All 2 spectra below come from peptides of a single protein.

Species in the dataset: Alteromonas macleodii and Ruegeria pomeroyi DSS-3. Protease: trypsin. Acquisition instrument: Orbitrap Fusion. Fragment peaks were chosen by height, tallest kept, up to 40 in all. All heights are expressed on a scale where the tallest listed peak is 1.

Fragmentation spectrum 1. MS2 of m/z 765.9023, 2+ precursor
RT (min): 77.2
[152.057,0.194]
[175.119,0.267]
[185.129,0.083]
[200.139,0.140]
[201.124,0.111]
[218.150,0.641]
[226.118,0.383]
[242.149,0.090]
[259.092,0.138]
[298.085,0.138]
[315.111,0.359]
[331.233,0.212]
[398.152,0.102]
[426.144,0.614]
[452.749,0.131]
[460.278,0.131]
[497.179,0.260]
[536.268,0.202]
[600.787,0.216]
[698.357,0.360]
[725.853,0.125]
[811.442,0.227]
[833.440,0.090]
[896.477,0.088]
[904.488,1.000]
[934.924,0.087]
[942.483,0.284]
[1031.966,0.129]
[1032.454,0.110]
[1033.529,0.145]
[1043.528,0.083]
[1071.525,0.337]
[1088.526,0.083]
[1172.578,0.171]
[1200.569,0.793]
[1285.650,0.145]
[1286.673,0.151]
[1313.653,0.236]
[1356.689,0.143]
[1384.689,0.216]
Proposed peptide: LQNRADLMEELAK
How sure: 99%
Annotated peaks:
[152.057,0.194] "?"
[175.119,0.267] "?"
[185.129,0.083] "int. LA"
[200.139,0.140] "y(2)-H2O"
[201.124,0.111] "y(2)-NH3"
[218.150,0.641] "y(2)"
[226.118,0.383] "?"
[242.149,0.090] "b(2)"
[259.092,0.138] "int. EE"
[298.085,0.138] "?"
[315.111,0.359] "?"
[331.233,0.212] "y(3)"
[398.152,0.102] "?"
[426.144,0.614] "?"
[452.749,0.131] "?"
[460.278,0.131] "y(4)"
[497.179,0.260] "?"
[536.268,0.202] "b(9) 2+"
[600.787,0.216] "b(10) 2+"
[698.357,0.360] "b(6)"
[725.853,0.125] "?"
[811.442,0.227] "b(7)"
[833.440,0.090] "y(7)"
[896.477,0.088] "?"
[904.488,1.000] "?"
[934.924,0.087] "?"
[942.483,0.284] "b(8)"
[1031.966,0.129] "?"
[1032.454,0.110] "?"
[1033.529,0.145] "?"
[1043.528,0.083] "a(9)"
[1071.525,0.337] "b(9)"
[1088.526,0.083] "?"
[1172.578,0.171] "a(10)"
[1200.569,0.793] "b(10)"
[1285.650,0.145] "a(11)"
[1286.673,0.151] "?"
[1313.653,0.236] "b(11)"
[1356.689,0.143] "a(12)"
[1384.689,0.216] "b(12)"

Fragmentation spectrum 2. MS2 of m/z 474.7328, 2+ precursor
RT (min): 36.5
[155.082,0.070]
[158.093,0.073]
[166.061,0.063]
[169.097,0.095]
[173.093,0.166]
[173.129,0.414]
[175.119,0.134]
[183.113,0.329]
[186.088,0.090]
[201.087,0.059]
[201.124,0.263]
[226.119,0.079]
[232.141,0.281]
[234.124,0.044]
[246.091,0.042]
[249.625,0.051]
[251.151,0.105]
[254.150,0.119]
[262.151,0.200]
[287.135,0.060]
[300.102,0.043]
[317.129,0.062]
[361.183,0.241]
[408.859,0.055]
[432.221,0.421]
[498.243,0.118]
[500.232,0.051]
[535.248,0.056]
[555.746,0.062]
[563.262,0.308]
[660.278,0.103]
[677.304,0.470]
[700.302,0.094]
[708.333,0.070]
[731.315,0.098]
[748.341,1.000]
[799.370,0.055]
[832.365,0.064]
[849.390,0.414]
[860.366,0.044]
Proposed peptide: VTANMAEGR
How sure: 99%
Annotated peaks:
[155.082,0.070] "int. TA-H2O"
[158.093,0.073] "y(1)-NH3"
[166.061,0.063] "?"
[169.097,0.095] "?"
[173.093,0.166] "int. TA"
[173.129,0.414] "a(2)"
[175.119,0.134] "y(1)"
[183.113,0.329] "b(2)-H2O"
[186.088,0.090] "int. AN"
[201.087,0.059] "int. AE"
[201.124,0.263] "b(2)"
[226.119,0.079] "?"
[232.141,0.281] "y(2)"
[234.124,0.044] "?"
[246.091,0.042] "int. NM"
[249.625,0.051] "?"
[251.151,0.105] "?"
[254.150,0.119] "b(3)-H2O"
[262.151,0.200] "?"
[287.135,0.060] "int. TAN"
[300.102,0.043] "?"
[317.129,0.062] "int. ANM"
[361.183,0.241] "y(3)"
[408.859,0.055] "?"
[432.221,0.421] "y(4)"
[498.243,0.118] "?"
[500.232,0.051] "?"
[535.248,0.056] "?"
[555.746,0.062] "?"
[563.262,0.308] "y(5)"
[660.278,0.103] "y(6)-NH3"
[677.304,0.470] "y(6)"
[700.302,0.094] "b(7)-NH3"
[708.333,0.070] "?"
[731.315,0.098] "y(7)-NH3"
[748.341,1.000] "y(7)"
[799.370,0.055] "?"
[832.365,0.064] "y(8)-NH3"
[849.390,0.414] "y(8)"
[860.366,0.044] "?"

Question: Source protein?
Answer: Signal recognition particle receptor FtsY (ftsY, Q5LTS4, Ruegeria pomeroyi).

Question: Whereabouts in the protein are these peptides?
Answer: VTANMAEGR (141-149), LQNRADLMEELAK (279-291).

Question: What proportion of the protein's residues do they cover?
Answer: Coverage by residue: 22 of 390 (6%).